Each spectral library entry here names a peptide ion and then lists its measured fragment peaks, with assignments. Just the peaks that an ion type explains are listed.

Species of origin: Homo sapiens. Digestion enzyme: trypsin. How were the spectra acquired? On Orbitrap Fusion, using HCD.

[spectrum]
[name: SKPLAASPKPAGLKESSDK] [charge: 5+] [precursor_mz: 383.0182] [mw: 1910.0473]
|Peak|M/Z|Int.|assignment|
|:---|:---|:---|:---|
|1|129.10|100|y1-H2O|
|2|516.27|57|y10²⁺|
|3|1031.53|31|y10|
|4|226.15|29|int KP|
|5|565.25|24|y5|
|6|115.09|22|int AA-CO|
|7|419.57|20|y12³⁺|
|8|436.20|17|y4|
|9|693.34|16|y6|
|10|448.58|16|y13³⁺|
|11|147.11|15|y1|
|12|183.15|13|int PL-CO|
|13|130.09|12|y1-NH3|
|14|863.45|12|y8|
|15|409.24|12|b4-NH3|
|16|131.08|11|int AS-CO|
|17|426.27|11|b4|
|18|282.18|11|int PLA|
|19|211.14|11|int PL|
|20|547.24|11|y5-H2O|
|21|580.32|10|y11²⁺|
|22|934.48|9|y9|
|23|226.12|9|int PAG|
|24|497.31|9|b5|
|25|159.08|8|int AS|
|26|157.10|8|b3²⁺|
|27|216.13|7|b2|
|28|141.10|7|int PA-CO|
|29|467.30|7|int PAGLK|
|30|339.20|7|int PAGL|
|31|480.28|6|b5-NH3|
|32|347.17|6|y6²⁺|
|33|349.17|6|y3|
|34|313.19|6|b3|
|35|467.74|6|y9²⁺|
|36|262.14|6|y2|
|37|432.23|6|y8²⁺|
|38|169.10|6|int PA|
|39|249.16|5|b5²⁺|
|40|628.84|5|y12²⁺|
|41|507.77|5|y10-H2O²⁺+i|
|42|295.18|5|b3-H2O|
|43|564.35|5|int PKPAGL|
|44|408.26|5|b4-H2O|
|45|507.27|5|y10-H2O²⁺|
|46|185.09|5|int SP|
|47|143.08|4|int AA|
|48|1013.52|4|y10-H2O|
|49|568.34|4|b6|
Estimated probability: 0.99

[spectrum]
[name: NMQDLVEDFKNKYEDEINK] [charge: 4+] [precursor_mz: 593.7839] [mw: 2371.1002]
|Peak|M/Z|Int.|assignment|
|:---|:---|:---|:---|
|1|836.39|100|y13²⁺|
|2|218.10|82|a2|
|3|885.93|74|y14²⁺|
|4|666.99|67|y16³⁺|
|5|147.11|62|y1|
|6|129.10|52|y1-H2O|
|7|709.68|41|y17³⁺|
|8|771.87|40|y12²⁺|
|9|590.96|34|y14³⁺|
|10|942.47|30|y15²⁺|
|11|747.35|30|y6|
|12|827.39|30|y13-H2O²⁺|
|13|910.41|30|y7|
|14|261.16|29|y2|
|15|246.09|29|b2|
|16|999.98|28|y16²⁺|
|17|476.58|28|y11³⁺|
|18|714.36|27|y11²⁺|
|19|130.09|25|y1-NH3|
|20|618.31|23|y5|
|21|120.08|22|imm. F|
|22|136.08|19|imm. Y|
|23|503.28|18|y4|
Estimated probability: 0.99

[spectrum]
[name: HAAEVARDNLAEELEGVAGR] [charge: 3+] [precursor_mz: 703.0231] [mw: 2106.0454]
|Peak|M/Z|Int.|assignment|
|:---|:---|:---|:---|
|1|949.98|100|y18²⁺|
|2|986.00|80|y19²⁺+i|
|3|985.50|60|y19²⁺|
|4|209.10|48|b2|
|5|110.07|34|imm. H|
|6|697.02|31|parent-H2O³⁺|
|7|459.27|17|y5|
|8|1030.51|17|y10|
|9|914.46|17|y17²⁺|
|10|830.43|17|y8|
|11|181.11|14|a2|
|12|574.79|14|b11²⁺|
|13|639.32|13|b12²⁺|
|14|588.31|13|y6|
|15|959.48|11|y9|
|16|760.88|11|b14²⁺+i|
|17|849.94|11|y16²⁺|
|18|824.90|10|b15²⁺|
|19|482.73|8|b9²⁺|
|20|760.37|8|b14²⁺|
|21|941.47|8|y9-H2O|
|22|539.28|8|b10²⁺|
|23|175.12|8|y1|
|24|701.39|8|y7|
Estimated probability: 0.99

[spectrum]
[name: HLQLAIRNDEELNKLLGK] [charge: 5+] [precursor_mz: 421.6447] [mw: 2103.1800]
|Peak|M/Z|Int.|assignment|
|:---|:---|:---|:---|
|1|361.20|100|b3-H2O|
|2|379.21|75|b3|
|3|204.13|70|y2|
|4|251.15|70|b2|
|5|129.10|54|y1-H2O|
|6|492.29|46|b4|
|7|110.07|32|imm. H|
|8|317.22|31|y3|
|9|514.63|31|y13³⁺|
|10|223.15|28|a2|
|11|147.11|24|y1|
|12|531.30|19|b9²⁺|
|13|430.30|19|y4|
|14|186.12|18|y2-H2O|
|15|595.82|16|b10²⁺|
|16|393.26|14|y7²⁺|
|17|538.31|14|y14³⁺|
Estimated probability: 0.99